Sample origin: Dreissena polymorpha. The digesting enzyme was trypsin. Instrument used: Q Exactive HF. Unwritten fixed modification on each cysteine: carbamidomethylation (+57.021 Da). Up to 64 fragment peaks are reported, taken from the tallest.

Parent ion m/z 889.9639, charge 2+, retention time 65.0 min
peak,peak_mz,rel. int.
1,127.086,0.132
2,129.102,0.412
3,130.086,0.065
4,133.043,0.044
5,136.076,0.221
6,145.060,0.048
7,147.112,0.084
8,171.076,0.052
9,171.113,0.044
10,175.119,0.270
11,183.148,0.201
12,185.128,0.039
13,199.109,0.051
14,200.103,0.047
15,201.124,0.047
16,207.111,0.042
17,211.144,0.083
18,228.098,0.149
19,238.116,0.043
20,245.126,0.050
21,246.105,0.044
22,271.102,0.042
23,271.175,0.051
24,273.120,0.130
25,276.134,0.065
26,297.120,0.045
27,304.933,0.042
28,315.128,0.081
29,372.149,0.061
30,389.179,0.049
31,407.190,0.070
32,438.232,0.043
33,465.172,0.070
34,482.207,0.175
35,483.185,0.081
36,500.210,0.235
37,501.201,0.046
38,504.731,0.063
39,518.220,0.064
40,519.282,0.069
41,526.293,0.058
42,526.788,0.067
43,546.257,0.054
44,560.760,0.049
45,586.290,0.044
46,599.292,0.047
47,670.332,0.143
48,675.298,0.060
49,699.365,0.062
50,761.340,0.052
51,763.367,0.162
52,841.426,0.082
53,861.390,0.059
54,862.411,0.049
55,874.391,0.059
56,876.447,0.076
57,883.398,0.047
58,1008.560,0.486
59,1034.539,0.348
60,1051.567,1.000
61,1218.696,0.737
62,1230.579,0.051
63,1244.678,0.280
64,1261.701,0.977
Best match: SGTSGQPIPLK(carb)ANYFR 90%
Modified residues: carbamylation on K11
Monoisotopic mass: 1777.9111 Da
Error: +1.2 ppm
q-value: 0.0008
Protein match: Piwi (DPMN_150059, A0A9D4J1P3)
Protein positions: 172-187
Taxon: Dreissena polymorpha
Precursor neutral mass: 1777.913 Da
Fragment annotation: y8 (1051.567), y10 (1261.701), y8-NH3 (1034.539), y10-NH3 (1244.678), y1 (175.119), b6-H2O (500.210), Imm-Y (136.076), int(PI-CO) (183.148), b3-H2O (228.098), y5 (670.332), int(SGQ) (273.120), int(PI) (211.144), y6 (841.426), b4-H2O (315.128), b6 (518.220), b5-H2O (372.149), y8++ (526.293), b2 (145.060), y4 (599.292), b3 (246.105)